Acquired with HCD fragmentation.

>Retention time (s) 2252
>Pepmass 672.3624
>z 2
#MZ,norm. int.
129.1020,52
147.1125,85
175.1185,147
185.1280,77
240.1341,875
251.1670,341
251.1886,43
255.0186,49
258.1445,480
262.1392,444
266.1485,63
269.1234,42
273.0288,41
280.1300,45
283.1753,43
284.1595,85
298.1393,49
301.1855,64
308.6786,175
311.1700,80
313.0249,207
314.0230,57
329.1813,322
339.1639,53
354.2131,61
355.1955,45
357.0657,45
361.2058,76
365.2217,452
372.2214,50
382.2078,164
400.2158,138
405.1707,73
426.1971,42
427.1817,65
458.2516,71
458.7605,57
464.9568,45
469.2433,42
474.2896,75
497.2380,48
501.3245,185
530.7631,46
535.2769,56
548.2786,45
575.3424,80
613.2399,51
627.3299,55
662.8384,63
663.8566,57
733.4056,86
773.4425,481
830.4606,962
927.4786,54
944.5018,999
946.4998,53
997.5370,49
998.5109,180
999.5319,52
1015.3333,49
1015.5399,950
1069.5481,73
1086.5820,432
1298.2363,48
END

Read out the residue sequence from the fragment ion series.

Neutral mass 1342.710 Da (precursor m/z 672.3624, 2+).

The y ions, taken from the C-terminus, build up from water plus a proton (19.018):
y1 147.1125: +128.0947 = K
y2 262.1392: +115.0267 = D
y3 361.2058: +99.0666 = V
y4 474.2896: +113.0838 = L/I
y5 575.3424: +101.0528 = T
y7 773.4425: +198.1001 = maybe P + T; order not shown
y8 830.4606: +57.0181 = G
y9 944.5018: +114.0412 = N
y10 1015.5399: +71.0381 = A
y11 1086.5820: +71.0421 = A
From the final y ion to the whole peptide (MH+): 257.14 = maybe A + W, or E + K, or R + T; order not shown

b ladder (N-terminus first), start = proton (1.007):
b ion 258.1445: +257.1372 = maybe E + K, or R + T; order not shown
b ion 329.1813: +71.0368 = A
b ion 400.2158: +71.0345 = A

Result: [gap 257.1372]AANG[gap 198.1001]TLVDK, incomplete where a mass is shown. L is written for L/I.

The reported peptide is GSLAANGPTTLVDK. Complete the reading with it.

The gap of 257.1372 is GSL, calculated 257.138.
The gap of 198.1001 is PT, calculated 198.100.
Its calculated mass is 1342.709 Da, and the precursor gives 1342.710.

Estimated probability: 0.99
Matched peaks:
129.1020	y1-H2O
147.1125	y1
185.1280	internal-LA
240.1341	b3-H2O
258.1445	b3
262.1392	y2
269.1234	internal-NGP
301.1855	a4
311.1700	b4-H2O
329.1813	b4
361.2058	y3
372.2214	a5
382.2078	b5-H2O
400.2158	b5
474.2896	y4
497.2380	b6-NH3
535.2769	y11-NH3++
575.3424	y5
627.3299	internal-PTTLVD
773.4425	y7
830.4606	y8
927.4786	y9-NH3
944.5018	y9
997.5370	y10-H2O
998.5109	y10-NH3
1015.5399	y10
1069.5481	y11-NH3
1086.5820	y11